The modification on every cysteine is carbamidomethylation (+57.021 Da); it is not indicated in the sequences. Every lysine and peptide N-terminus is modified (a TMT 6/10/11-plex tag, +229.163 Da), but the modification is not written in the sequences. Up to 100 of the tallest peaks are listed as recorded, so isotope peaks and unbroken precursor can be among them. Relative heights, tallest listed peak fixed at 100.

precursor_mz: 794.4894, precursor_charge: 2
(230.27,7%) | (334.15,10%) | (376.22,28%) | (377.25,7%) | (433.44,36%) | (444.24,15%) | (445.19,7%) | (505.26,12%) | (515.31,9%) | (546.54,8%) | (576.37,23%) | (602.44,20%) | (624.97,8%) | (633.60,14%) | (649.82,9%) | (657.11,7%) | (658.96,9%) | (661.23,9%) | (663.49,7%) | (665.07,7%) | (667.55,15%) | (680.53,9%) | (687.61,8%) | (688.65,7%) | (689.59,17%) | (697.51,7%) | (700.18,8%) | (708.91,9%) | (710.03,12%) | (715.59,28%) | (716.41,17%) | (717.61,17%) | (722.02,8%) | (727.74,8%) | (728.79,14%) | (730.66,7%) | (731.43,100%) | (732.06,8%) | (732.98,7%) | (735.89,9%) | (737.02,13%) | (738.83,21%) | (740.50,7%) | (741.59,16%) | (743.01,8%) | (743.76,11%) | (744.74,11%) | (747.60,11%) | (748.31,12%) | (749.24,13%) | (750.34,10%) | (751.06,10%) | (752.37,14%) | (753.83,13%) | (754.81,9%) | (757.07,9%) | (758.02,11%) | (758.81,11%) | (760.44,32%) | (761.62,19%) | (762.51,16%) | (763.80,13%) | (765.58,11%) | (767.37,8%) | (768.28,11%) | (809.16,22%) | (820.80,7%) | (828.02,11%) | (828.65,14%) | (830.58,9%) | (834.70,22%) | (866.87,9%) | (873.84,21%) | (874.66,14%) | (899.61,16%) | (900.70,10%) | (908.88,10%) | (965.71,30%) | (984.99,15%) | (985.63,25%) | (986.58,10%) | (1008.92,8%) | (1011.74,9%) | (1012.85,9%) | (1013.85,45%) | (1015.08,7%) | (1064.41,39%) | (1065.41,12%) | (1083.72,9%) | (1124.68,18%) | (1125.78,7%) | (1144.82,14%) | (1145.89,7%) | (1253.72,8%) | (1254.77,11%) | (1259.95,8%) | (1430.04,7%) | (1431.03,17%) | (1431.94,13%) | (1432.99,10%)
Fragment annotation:
ion	m/z
y1	376.22
y1 13C	377.25
b2	444.24
y2	505.26
b3	515.31
y3	576.37
b4	602.44
y4	689.59
b5-H2O	697.51
b5	715.59
b5 13C	716.41
y5	760.44
y5 13C	761.62
b6	828.65
b7	899.61
b7 13C	900.70
b8	1012.85
b9	1083.72
y9	1144.82
y9 13C	1145.89
y10	1259.95
Interpretation: VDASLLALAEK, secure
Elemental formula: C66[13C]8H128N14[15N]2O21
Error: -0.4 ppm
Intensity explained: 23%
Bond coverage: 10 of 10
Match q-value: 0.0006
Protein: ATP synthase subunit d, mitochondrial (PCAL00307_LOCUS5158, A0A7S3ZPJ3)
Species: Pelagomonas calceolata

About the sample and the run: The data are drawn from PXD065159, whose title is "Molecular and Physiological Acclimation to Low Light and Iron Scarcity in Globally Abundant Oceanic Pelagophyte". The origin of the sample is Pelagomonas calceolata. Recorded for this sample: strain: CCMP1756; material: cells; medium: Aquil synthetic seawater; mixed conditions: iron replete, deplete and resupply at high and low light, day and night, plus pooled reference; fraction: 4. Proteins were digested with trypsin. Acquisition details: instrument LTQ Orbitrap Velos, fragmentation CID. The fragment scans are low resolution (about ±0.5 m/z).